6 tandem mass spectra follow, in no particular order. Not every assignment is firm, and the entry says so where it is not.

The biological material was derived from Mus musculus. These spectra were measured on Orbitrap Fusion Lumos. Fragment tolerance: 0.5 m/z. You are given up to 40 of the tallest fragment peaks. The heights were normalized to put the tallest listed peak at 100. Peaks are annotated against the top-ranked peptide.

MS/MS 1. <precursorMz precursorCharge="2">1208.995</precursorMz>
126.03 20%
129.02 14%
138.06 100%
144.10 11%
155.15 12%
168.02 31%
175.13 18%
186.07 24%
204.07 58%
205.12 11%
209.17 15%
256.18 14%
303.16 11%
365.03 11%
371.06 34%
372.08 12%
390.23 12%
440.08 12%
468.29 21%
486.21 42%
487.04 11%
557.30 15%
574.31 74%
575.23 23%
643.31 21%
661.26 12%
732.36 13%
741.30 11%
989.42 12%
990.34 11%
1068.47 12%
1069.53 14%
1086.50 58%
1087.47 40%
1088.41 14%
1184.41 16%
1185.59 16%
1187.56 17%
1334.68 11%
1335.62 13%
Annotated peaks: no ion series assigned
Hits: no peptide assigned

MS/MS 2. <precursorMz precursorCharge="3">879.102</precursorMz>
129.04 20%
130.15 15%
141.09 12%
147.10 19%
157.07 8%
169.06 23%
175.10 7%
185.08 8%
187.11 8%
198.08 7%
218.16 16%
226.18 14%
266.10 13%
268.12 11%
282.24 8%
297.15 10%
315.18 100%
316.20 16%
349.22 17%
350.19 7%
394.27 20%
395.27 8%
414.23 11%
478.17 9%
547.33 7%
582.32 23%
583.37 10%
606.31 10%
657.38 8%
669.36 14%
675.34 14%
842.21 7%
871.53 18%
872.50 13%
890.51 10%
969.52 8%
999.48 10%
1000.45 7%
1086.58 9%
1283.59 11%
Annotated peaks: 147.10 y1+ +K; 218.16 y2+ +A; 315.18 y3+ +P; 414.23 y4+ +V; 582.32 y6+ +PA; 669.36 y7+ +S; 969.52 y9+ +NW; 226.18 b2+ +KP; 394.27 b4+ +PA; 675.34 b7+ +PPS; 871.53 b9+ +PV; 999.48 b10+ +Q; 1086.58 b11+ +S; 129.04 y1-H2O+; 297.15 y3-H2O+; 657.38 b7-H2O+; 1283.59 b13-H3PO4+; 842.21 b17-H3PO4++; 583.37 y6+ isotope; 872.50 b9+ isotope; 1000.45 b10+ isotope
Hits:
1) KPPAPPSPVQSQS[Phospho]PSTNWSPAVPAK: 0.65
2) KPPAPPSPVQSQSPS[Phospho]TNWSPAVPAK: 0.15
3) KPPAPPSPVQSQSPST[Phospho]NWSPAVPAK: 0.10

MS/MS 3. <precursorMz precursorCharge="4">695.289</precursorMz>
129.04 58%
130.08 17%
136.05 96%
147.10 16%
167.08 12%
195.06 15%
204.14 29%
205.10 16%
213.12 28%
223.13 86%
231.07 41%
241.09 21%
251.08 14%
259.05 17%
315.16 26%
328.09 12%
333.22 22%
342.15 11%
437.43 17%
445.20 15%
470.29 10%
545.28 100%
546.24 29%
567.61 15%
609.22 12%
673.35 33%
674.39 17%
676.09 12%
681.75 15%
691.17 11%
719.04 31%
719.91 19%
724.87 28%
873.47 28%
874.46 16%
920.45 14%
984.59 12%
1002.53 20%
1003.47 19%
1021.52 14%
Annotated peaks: 147.10 y1+ +K; 204.14 y2+ +G; 333.22 y3+ +E; 167.08 y3++; 545.28 y5+ +PD; 673.35 y6+ +K; 873.47 y8+ +SL; 437.43 y8++; 1002.53 y9+ +E; 259.05 b2+ +EE; 129.04 y1-H2O+; 315.16 y3-H2O+; 984.59 y9-H2O+; 241.09 b2-H2O+; 328.09 b3-H2O+; 231.07 a2+; 567.61 y15+++ or y10++; 691.17 parent-H2O++++; 136.05 Y immonium; 546.24 y5+ isotope; 874.46 y8+ isotope
Hits:
1) EESYES[Phospho]SGEHESLTMESLKPDEGK: 0.25
2) EESYESS[Phospho]GEHESLTMESLKPDEGK: 0.20
3) EESYESSGEHES[Phospho]LTMESLKPDEGK: 0.20
4) EES[Phospho]YESSGEHESLTMESLKPDEGK: 0.15

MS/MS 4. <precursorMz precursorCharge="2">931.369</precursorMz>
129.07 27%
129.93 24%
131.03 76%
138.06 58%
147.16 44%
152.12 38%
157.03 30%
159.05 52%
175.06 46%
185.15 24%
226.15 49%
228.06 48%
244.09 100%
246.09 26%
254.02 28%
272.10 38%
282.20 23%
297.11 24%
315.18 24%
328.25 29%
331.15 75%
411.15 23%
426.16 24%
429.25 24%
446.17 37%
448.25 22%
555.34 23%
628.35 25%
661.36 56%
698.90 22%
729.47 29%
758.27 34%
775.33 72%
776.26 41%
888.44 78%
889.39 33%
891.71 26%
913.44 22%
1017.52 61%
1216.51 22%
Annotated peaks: 147.16 y1+ +K; 244.09 y2+ +P; 331.15 y3+ +S; 446.17 y4+ +D; 661.36 y6+ +SQ; 775.33 y7+ +N; 888.44 y8+ +L; 1017.52 y9+ +E; 159.05 b2+ +SA; 246.09 b3+ +S; 448.25 b5+ +SD; 129.07 y1-H2O+; 226.15 y2-H2O+; 429.25 y4-NH3+; 758.27 y7-NH3+; 698.90 y12-H2O++; 228.06 b3-H2O+; 315.18 b4-H2O+; 131.03 a2+; 776.26 y7+ isotope; 889.39 y8+ isotope
Hits:
1) SASSDTS[Phospho]EELNSQDSPK: 0.60
2) SASSDT[Phospho]SEELNSQDSPK: 0.30
3) SASS[Phospho]DTSEELNSQDSPK: 0.05

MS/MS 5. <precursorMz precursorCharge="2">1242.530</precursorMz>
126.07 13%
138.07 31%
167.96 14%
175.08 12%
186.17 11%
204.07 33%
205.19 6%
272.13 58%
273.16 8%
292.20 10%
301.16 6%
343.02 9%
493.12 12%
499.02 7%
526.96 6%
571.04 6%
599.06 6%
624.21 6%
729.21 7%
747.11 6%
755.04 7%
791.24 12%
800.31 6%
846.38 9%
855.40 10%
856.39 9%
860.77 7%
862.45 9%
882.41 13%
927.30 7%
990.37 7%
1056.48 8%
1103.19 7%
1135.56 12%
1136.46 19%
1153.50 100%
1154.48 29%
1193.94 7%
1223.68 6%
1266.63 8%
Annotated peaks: no ion series assigned
Hits: none found

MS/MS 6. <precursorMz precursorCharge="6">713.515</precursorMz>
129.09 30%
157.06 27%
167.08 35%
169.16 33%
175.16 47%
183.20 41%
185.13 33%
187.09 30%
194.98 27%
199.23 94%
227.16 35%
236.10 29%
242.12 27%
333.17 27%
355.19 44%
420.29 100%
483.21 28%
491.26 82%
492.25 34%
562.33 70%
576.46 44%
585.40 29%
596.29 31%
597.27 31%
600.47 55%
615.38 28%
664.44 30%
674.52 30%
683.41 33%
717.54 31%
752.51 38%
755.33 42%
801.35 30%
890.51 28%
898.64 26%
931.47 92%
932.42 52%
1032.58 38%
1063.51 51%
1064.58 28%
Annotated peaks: no ion series assigned
Hits: unknown